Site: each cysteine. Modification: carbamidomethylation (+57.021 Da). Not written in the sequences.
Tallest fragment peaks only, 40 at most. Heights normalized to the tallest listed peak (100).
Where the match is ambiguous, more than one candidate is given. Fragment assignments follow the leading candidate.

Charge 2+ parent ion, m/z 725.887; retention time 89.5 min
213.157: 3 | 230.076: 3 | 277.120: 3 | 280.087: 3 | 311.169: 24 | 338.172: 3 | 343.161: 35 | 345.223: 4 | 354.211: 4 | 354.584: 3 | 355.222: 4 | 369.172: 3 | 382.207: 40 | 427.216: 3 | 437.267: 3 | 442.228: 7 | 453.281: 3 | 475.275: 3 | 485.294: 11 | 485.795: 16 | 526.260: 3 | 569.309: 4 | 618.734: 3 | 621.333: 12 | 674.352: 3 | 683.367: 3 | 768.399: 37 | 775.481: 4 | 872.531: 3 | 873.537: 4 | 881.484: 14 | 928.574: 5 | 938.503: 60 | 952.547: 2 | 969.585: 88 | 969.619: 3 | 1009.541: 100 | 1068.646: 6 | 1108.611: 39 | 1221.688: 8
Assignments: 213.157 is internal-LV | 230.076 is b2 | 343.161 is b3 | 345.223 is y3 | 442.228 is b4 | 621.333 is y5 | 683.367 is b7 | 768.399 is y6 | 881.484 is y7 | 938.503 is y8 | 1009.541 is y9 | 1108.611 is y10 | 1221.688 is y11
Candidate sequences:
- NDLVAGIFFEGLR [confident]
Elemental formula: C67H103N17O19
Matched intensity: 56%
Cleavages seen: 8 of 12
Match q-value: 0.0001
Order not shown by the fragments: N1-D2, F9-E10, G11-R13

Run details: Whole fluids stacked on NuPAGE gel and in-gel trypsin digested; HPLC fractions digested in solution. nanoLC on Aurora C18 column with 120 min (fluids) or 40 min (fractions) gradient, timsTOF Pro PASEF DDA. For digestion, trypsin was used. Instrument | timsTOF Pro.